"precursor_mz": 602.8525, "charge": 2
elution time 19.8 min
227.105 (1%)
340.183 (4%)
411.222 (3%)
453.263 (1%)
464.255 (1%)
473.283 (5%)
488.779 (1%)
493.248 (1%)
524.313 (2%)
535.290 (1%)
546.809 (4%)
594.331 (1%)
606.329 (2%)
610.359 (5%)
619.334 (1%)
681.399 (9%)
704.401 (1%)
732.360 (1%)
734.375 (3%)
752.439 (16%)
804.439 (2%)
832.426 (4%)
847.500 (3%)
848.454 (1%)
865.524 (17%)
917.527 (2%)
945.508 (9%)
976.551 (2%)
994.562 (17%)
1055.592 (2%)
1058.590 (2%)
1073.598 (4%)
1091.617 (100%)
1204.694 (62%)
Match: IPELAAHGGVLK (prob. 0.99)
Molecular formula: C55H93N15O15 | Calculated monoisotopic mass: 1203.6976 Da | Precursor error: -5.9 ppm | Backbone bonds with an ion: 8 of 11 | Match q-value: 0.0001 | Source protein: Coatomer subunit gamma (PDIGIT_LOCUS10839, A0A9W4ULW2) | Precursor neutral mass: 1203.690 Da | Residues whose order the peaks leave open: H7-V10
What each peak is: 1091.617 (y11); 1204.694 (precursor); 994.562 (y10); 865.524 (y9); 752.439 (y8); 681.399 (y7); 945.508 (b10); 610.359 (y6); 340.183 (b3); 1073.598 (y11-H2O); 411.222 (int(PELA)); 524.313 (b5); 976.551 (y10-H2O); 1058.590 (b11); 464.255 (b10-H2O(2+)); 453.263 (b4); 488.779 (y10-H2O(2+)); 594.331 (precursor-NH3(2+))

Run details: Taxon: Periconia digitata. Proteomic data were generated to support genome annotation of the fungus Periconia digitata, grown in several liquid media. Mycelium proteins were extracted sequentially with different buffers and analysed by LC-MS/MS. Experimental condition: strain: Y3 (CNCM I-4278); material: mycelium. The sample was digested using trypsin. The data come from timsTOF Pro.